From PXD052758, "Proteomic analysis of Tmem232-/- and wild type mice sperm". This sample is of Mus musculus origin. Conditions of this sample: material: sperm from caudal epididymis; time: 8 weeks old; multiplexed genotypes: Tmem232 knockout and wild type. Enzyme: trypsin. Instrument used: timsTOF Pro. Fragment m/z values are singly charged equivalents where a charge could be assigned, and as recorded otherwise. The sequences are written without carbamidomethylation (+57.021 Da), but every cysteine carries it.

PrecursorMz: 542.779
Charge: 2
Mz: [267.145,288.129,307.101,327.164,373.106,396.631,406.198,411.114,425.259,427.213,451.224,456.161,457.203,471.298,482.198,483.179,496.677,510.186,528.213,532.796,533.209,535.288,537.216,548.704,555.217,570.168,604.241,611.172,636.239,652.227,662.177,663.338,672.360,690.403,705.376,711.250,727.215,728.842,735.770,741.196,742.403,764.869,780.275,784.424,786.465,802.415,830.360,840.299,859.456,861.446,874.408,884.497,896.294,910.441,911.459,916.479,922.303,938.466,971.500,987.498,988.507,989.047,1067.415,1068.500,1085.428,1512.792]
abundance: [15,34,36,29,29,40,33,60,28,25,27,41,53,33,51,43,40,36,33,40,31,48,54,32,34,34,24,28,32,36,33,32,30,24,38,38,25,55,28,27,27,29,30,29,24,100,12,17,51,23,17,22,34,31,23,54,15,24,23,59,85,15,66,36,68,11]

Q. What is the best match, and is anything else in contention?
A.
* PAGGPAVTCVR - 99%

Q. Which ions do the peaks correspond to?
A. y7 (802.415), y10 (987.498), y9 (916.479), y8 (859.456), y6 (705.376), b10 (910.441), y7-H2O (784.424), b6 (451.224)